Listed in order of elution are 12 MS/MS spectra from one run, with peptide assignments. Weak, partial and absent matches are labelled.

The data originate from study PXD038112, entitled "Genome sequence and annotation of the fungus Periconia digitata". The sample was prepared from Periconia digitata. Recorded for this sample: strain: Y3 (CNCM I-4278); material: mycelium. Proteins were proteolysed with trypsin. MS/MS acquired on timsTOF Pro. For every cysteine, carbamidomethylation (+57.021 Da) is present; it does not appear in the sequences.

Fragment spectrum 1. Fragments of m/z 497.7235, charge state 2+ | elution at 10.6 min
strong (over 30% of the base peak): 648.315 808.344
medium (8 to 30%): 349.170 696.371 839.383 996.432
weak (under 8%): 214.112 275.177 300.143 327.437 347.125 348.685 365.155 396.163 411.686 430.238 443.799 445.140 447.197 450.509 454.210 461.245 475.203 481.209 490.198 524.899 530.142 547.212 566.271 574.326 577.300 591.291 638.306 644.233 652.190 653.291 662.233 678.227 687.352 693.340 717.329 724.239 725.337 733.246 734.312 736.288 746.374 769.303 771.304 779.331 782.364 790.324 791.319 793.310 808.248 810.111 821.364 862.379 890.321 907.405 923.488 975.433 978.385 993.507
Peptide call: unidentified

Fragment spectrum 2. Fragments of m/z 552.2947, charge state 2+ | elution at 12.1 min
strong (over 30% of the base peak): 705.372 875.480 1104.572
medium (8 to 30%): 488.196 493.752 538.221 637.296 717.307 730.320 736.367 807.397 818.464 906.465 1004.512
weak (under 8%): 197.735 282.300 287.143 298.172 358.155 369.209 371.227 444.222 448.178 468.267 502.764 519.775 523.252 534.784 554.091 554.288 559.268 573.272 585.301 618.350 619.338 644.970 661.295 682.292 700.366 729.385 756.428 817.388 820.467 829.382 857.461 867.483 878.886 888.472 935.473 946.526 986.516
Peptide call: unidentified

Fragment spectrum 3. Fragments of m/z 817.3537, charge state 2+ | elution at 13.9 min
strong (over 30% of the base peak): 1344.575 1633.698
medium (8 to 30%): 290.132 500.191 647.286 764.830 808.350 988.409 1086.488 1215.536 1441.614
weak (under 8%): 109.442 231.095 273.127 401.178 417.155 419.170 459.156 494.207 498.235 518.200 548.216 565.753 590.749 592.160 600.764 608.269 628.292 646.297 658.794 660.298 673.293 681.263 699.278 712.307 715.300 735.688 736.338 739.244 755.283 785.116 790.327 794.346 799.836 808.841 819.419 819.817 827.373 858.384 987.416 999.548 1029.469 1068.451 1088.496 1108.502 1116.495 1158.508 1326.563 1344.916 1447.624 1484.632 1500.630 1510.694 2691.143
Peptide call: none found

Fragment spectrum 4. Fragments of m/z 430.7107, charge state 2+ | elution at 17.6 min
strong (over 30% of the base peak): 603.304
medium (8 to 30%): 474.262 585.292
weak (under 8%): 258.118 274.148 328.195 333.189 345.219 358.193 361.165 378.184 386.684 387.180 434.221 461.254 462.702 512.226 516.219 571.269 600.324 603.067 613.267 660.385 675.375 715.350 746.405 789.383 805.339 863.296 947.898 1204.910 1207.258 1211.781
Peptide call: AWEELGR, probability 90%
Precursor mass error: -13.9 ppm; Residues the ladder does not order: L5-R7
Fragment ions: 258.118 b2; 328.195 y3-NH3; 345.219 y3; 386.684 y6-NH3++; 474.262 y4; 585.292 y5-H2O; 603.304 y5; 789.383 y6

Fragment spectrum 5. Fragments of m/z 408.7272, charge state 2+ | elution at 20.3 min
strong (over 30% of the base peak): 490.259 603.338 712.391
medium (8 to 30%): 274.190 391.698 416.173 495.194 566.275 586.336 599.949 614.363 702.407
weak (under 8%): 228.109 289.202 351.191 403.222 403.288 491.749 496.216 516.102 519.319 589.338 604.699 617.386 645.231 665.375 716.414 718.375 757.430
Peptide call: NVLSDLR, probability 70% / another sequence or form, probability 30%
Fragment ions: 403.222 y3; 490.259 y4; 603.338 y5; 702.407 y6

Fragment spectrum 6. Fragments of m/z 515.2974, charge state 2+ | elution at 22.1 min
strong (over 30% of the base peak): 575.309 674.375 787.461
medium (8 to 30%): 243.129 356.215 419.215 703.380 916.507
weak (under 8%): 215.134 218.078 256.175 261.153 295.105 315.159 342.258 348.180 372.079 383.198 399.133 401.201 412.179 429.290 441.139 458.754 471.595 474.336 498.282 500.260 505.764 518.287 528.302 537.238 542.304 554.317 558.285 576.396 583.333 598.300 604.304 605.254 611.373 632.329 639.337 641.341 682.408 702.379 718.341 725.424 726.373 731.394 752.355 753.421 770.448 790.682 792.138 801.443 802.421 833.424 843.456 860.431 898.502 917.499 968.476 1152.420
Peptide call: LEIRELEK, probability 45% / another sequence or form, probability 55%
Fragment ions: 215.134 a2; 243.129 b2; 356.215 b3; 458.754 y7++; 500.260 y4-H2O; 518.287 y4; 674.375 y5; 770.448 y6-NH3; 787.461 y6; 898.502 y7-H2O; 916.507 y7

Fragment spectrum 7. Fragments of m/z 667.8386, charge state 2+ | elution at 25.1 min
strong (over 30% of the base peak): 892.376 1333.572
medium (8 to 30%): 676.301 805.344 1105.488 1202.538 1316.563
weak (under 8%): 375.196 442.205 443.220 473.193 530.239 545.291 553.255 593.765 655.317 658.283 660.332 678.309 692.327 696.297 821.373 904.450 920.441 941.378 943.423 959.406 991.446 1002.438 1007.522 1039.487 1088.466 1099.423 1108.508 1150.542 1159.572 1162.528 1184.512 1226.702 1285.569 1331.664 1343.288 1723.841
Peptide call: unknown

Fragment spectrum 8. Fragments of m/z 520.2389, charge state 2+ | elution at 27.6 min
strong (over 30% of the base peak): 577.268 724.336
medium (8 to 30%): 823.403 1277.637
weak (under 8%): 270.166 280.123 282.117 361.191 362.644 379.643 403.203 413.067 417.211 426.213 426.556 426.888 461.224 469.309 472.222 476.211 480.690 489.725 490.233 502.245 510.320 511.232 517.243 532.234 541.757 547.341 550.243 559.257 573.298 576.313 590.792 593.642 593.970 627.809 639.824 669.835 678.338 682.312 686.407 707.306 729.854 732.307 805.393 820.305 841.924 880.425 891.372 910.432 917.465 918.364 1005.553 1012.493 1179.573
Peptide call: ESVFSEWR, probability 98%
Precursor mass error: -13.3 ppm; Residues the ladder does not order: W7-R8
Fragment ions: 361.191 y2; 403.203 y6-H2O++; 472.222 y3-H2O; 490.233 y3; 511.232 parent-H2O++; 532.234 b5-H2O; 550.243 b5; 559.257 y4-H2O; 577.268 y4; 707.306 y5-NH3; 724.336 y5; 805.393 y6-H2O; 823.403 y6; 910.432 y7

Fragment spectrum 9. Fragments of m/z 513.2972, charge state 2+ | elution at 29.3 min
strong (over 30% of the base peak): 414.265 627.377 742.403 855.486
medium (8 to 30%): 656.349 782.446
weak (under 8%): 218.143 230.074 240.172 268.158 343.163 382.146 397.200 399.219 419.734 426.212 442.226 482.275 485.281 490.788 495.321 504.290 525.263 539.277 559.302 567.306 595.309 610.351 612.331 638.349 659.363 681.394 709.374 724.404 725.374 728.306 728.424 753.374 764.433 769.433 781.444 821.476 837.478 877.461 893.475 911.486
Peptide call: none found

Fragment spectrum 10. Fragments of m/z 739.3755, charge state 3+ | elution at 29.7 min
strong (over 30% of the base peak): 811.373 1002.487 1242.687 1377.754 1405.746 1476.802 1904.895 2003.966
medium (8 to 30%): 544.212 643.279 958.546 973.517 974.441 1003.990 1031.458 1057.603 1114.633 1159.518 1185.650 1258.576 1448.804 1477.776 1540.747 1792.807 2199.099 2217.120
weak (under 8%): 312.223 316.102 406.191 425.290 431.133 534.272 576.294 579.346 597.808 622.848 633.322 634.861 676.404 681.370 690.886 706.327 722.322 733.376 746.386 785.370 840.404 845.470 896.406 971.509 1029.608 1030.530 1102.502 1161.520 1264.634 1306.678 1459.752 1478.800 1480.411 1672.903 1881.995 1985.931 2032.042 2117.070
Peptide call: no reliable match

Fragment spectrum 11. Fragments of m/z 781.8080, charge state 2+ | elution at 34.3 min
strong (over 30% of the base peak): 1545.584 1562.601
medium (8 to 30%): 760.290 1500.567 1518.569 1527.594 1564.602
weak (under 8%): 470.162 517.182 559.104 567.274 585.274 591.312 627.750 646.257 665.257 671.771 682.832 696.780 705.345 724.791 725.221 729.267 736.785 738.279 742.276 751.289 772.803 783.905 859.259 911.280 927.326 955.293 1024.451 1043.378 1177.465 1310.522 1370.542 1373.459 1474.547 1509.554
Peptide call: unknown

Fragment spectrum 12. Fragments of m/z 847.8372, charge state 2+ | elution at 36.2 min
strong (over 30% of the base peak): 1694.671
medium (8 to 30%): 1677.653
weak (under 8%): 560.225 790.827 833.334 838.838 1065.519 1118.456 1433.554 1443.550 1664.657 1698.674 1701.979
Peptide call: not identified